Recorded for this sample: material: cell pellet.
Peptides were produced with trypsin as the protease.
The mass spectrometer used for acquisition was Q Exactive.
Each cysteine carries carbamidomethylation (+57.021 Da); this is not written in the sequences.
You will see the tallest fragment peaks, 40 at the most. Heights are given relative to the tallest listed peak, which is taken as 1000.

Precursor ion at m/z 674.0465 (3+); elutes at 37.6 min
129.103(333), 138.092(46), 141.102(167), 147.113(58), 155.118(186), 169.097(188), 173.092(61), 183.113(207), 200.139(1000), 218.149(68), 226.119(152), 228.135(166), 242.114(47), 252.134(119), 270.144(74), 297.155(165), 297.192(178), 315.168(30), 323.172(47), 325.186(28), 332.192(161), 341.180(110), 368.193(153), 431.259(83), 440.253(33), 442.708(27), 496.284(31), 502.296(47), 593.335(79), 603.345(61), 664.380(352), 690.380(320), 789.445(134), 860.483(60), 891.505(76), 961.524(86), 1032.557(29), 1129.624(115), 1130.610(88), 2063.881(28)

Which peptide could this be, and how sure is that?
1. NLPAKPQAAPATAVSTAVNAK (0.99)

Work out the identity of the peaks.
147.113 [y1+], 218.149 [y2+], 332.192 [y3+], 431.259 [y4+], 502.296 [y5+], 603.345 [y6+], 690.380 [y7+], 789.445 [y8+], 860.483 [y9+], 961.524 [y10+], 1032.557 [y11+], 1129.624 [y12+], 228.135 [b2+], 325.186 [b3+], 891.505 [b9+], 129.103 [y1-H2O+], 315.168 [y3-NH3+], 200.139 [a2+], 297.192 [a3+], 141.102 [int. PA-CO], 169.097 [int. PA], 173.092 [int. AT], 226.119 [int. PQ], 252.134 [int. PAT-H2O], 270.144 [int. PAT], 297.155 [int. PQA], 341.180 [int. APAT], 368.193 [int. PQAA], 440.253 [int. PATAV], 593.335 [int. PAKPQA]